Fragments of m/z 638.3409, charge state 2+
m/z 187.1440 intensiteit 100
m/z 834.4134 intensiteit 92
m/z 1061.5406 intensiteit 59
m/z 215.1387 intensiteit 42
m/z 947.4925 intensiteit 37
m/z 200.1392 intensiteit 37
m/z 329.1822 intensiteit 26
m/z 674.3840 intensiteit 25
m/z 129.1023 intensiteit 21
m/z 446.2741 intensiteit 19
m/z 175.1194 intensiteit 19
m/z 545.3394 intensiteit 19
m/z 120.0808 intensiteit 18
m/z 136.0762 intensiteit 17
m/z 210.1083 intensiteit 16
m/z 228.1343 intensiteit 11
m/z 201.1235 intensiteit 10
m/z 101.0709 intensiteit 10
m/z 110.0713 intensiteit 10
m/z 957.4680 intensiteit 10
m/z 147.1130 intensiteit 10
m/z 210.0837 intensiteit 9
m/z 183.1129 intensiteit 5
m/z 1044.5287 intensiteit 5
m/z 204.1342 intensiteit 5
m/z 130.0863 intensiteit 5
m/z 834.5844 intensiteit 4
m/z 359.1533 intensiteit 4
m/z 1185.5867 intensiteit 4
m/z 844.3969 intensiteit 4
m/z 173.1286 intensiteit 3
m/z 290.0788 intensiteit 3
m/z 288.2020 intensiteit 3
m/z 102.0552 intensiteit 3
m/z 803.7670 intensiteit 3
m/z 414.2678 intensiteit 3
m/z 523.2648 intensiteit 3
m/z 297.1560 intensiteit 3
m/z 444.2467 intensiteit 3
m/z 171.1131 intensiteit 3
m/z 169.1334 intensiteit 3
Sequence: TLNIC[Carbamidomethyl]EVGTIR [almost certain, 99%]
Monoisotopic mass: 1274.6653 Da; Precursor mass error: +1.5 ppm; Share of listed intensity explained: 72%; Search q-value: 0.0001; Order not fixed by the main ion series: T1-L2, G8-T9
Peaks accounted for: 102.0552 -> immonium E, 175.1194 -> y_1, 187.1440 -> a_2, 200.1392 -> int(LN-CO), 215.1387 -> b_2, 228.1343 -> int(LN), 288.2020 -> y_2, 290.0788 -> int(C[Carbamidomethyl]E), 329.1822 -> b_3, 446.2741 -> y_4, 545.3394 -> y_5, 674.3840 -> y_6, 834.4134 -> y_7, 947.4925 -> y_8, 1061.5406 -> y_9

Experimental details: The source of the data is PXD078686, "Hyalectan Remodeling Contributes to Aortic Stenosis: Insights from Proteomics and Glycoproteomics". The sample is from Homo sapiens. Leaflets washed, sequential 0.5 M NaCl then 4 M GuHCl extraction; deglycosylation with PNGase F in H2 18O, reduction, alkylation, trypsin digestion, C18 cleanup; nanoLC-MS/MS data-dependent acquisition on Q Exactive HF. The sample: material: aortic valve leaflet; extract: 4 M guanidine hydrochloride extract (core matrisome), deglycosylated. The digesting enzyme was trypsin. The mass spectrometer used was Q Exactive HF, with HCD as the fragmentation method.